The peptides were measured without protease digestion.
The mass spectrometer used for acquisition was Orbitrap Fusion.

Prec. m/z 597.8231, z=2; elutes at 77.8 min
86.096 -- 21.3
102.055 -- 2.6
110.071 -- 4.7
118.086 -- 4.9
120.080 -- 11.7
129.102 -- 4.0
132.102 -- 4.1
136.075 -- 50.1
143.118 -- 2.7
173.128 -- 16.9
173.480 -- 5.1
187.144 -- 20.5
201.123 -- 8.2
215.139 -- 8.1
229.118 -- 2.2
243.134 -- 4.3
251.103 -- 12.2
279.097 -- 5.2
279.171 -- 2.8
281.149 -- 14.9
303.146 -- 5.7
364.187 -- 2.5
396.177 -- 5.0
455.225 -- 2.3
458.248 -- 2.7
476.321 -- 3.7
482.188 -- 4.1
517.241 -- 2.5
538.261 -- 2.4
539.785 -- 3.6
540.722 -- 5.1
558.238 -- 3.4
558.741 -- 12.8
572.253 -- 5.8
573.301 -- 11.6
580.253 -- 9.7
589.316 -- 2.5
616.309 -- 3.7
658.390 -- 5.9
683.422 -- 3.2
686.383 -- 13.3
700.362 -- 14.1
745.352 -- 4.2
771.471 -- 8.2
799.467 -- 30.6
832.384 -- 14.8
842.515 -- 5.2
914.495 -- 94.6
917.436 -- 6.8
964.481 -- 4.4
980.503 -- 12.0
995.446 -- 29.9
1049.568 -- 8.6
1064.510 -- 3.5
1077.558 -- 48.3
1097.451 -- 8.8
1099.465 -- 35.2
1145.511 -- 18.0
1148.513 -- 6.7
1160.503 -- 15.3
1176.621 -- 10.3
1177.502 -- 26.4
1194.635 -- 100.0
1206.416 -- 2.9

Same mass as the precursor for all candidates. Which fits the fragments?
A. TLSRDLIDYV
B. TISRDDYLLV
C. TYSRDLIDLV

Chosen: A (TLSRDLIDYV). A count of matched b and y ions gives 10 for A, 6 for B and 3 for C.

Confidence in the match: high, 99%
Ions assigned: 1194.635 [precursor]; 914.495 [b8]; 136.075 [Y immonium]; 1077.558 [b9]; 799.467 [b7]; 86.096 [L/I immonium]; 187.144 [a2]; 173.128 [int LS-CO]; 281.149 [y2]; 686.383 [b6]; 251.103 [int DY-CO]; 980.503 [y8]; 573.301 [b5]; 1049.568 [a9]; 201.123 [int LS]; 771.471 [a7]; 215.139 [b2]; 658.390 [a6]; 279.097 [int DY]; 396.177 [y3]; 118.086 [y1]; 229.118 [int DL]